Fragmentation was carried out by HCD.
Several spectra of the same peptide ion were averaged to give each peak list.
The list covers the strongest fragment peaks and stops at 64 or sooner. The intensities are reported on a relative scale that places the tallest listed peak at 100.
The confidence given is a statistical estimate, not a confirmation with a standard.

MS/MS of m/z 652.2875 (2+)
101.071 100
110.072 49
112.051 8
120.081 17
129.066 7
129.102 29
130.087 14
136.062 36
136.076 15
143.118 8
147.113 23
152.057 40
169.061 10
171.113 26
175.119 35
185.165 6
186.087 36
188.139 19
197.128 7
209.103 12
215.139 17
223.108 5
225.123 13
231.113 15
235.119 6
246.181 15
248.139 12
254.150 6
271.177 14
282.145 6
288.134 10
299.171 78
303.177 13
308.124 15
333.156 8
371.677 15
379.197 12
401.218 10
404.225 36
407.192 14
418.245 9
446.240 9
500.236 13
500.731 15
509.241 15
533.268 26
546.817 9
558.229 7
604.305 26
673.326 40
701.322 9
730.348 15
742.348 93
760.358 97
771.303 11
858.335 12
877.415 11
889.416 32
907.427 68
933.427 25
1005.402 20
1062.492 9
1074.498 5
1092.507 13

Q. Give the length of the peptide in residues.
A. Residues: 11.

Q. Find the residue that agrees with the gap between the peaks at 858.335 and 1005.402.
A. With a residue mass of 147.068, phenylalanine (F) matches the gap of 147.067.

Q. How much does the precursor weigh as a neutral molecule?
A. The expression (m/z − 1.00728) × 2 evaluates to 1302.560 Da.

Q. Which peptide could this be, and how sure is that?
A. LGQFSS[Phospho]AETQR
Estimated confidence: very strong

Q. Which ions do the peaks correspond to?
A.
- y_1 +R, 175.119
- y_2 +Q, 303.177
- y_3 +T, 404.225
- y_5 +AE, 604.305
- y_7 +SS[Phospho], 858.335
- y_8 +F, 1005.402
- b_2 +LG, 171.113
- b_3 +Q, 299.171
- b_4 +F, 446.240
- b_5 +S, 533.268
- b_7 +S[Phospho]A, 771.303
- y_7-H3PO4, 760.358
- y_8-H3PO4, 907.427
- y_9-H2O++, 558.229
- y_10-H3PO4, 1092.507
- b_3-NH3, 282.145
- b_7-H3PO4, 673.326
- a_2, 143.118
- a_3, 271.177
- a_4, 418.245
- internal GQ, 186.087
- internal GQF, 333.156
- imm Q, 101.071
- imm F, 120.081

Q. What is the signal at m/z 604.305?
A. m/z 604.305 is labelled y_5, which refers to the last 5 residues (AETQR), charge 1+.

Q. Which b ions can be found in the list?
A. b2, b3, b4, b5 and b7.